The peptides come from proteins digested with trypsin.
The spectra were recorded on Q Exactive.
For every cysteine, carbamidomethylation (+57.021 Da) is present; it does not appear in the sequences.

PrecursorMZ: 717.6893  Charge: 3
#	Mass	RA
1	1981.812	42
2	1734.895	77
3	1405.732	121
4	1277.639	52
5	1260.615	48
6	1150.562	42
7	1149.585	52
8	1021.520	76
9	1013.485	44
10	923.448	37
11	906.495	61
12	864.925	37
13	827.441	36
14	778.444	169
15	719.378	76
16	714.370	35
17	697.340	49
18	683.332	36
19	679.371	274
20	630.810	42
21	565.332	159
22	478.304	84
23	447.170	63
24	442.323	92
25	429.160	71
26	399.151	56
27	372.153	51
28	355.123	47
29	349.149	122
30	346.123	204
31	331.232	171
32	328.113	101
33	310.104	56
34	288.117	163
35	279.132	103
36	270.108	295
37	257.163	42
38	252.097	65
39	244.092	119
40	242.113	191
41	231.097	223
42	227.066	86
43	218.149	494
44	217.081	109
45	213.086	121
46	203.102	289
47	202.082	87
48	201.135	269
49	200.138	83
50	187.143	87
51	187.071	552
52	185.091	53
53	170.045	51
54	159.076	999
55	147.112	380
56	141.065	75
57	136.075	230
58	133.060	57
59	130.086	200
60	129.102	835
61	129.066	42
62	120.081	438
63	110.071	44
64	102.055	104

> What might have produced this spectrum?
DATEDTIKQQDQVNSFIAK
Reliability: 99%
Competing matches: none

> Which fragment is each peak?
{"Imm-E": 102.06, "Imm-F": 120.08, "y1-H2O": 129.10, "y1-NH3": 130.09, "y1": 147.11, "a2": 159.08, "b2": 187.07, "y2-H2O": 200.14, "int NS": 202.08, "int TE-CO": 203.10, "int TE-H2O": 213.09, "int DT": 217.08, "y2": 218.15, "int TE": 231.10, "int QD": 244.09, "b3-H2O": 270.11, "b3": 288.12, "int TED-H2O": 328.11, "y3": 331.23, "int TED": 346.12, "int NSF": 349.15, "int QQD": 372.15, "b4-H2O": 399.15, "int TEDT": 447.17, "y4": 478.30, "y5": 565.33, "y11-NH3^2": 630.81, "y6": 679.37, "y7": 778.44, "y8": 906.50, "y9": 1021.52, "y10": 1149.59, "y11-NH3": 1260.62, "y11": 1277.64, "y12": 1405.73, "y15": 1734.90}